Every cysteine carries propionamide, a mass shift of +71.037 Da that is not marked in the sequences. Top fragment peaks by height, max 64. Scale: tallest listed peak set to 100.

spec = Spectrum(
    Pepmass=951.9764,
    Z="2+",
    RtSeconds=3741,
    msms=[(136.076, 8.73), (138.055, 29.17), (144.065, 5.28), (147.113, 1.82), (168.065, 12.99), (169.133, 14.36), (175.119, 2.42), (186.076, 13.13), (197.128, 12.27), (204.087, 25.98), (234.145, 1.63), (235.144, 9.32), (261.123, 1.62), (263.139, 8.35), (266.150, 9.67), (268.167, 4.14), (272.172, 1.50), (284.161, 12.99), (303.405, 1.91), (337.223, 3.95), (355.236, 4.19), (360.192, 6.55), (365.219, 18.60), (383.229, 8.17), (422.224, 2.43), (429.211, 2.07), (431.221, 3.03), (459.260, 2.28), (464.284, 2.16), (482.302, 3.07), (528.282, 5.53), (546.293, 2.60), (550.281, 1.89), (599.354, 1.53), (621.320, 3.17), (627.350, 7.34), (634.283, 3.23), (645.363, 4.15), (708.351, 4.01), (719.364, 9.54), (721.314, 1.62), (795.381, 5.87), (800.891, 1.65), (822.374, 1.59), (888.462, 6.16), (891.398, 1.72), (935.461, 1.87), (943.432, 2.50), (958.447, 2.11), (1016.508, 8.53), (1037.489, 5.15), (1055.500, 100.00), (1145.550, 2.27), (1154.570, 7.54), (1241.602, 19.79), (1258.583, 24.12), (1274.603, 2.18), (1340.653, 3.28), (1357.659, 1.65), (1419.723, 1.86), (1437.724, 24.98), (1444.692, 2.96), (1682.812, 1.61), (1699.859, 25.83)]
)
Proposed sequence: VYPVSVPYSSAQSTSK, carrying O-linked sugar of composition HexNAc1 (+203.079 Da) at an undetermined site
Est. probability: 0.90
Explained peaks: {"136.076": "imm Y", "138.055": "ox HexNAc fragment", "144.065": "ox HexNAc fragment", "147.113": "y1+", "168.065": "ox HexNAc-2H2O", "169.133": "internal PV-CO", "186.076": "ox HexNAc-H2O", "197.128": "internal PV", "204.087": "ox HexNAc", "234.145": "y2+", "235.144": "a2+", "261.123": "internal YP", "263.139": "b2+", "266.150": "internal PVS-H2O", "284.161": "internal PVS", "360.192": "b3+", "383.229": "internal PVSV", "422.224": "y4+", "459.260": "b4+", "528.282": "b5-H2O+", "546.293": "b5+", "550.281": "y5+", "621.320": "y6+", "627.350": "b6-H2O+", "634.283": "internal PYSSAQ", "645.363": "b6+", "708.351": "y7+", "719.364": "y14++", "795.381": "y8+", "800.891": "y15++", "958.447": "y9+", "1037.489": "y10-H2O+", "1055.500": "y10+", "1154.570": "y11+", "1241.602": "y12+", "1419.723": "y14-H2O+", "1437.724": "y14+", "1699.859": "Y0+"}

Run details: Sample source (organism): Homo sapiens. Sample details: material: anti-Flag immunoprecipitate from whole-cell lysate; extract: Flag affinity pull-down, SDS-PAGE gel bands. enzyme=trypsin. Spectra from Q Exactive HF, fragmentation method HCD.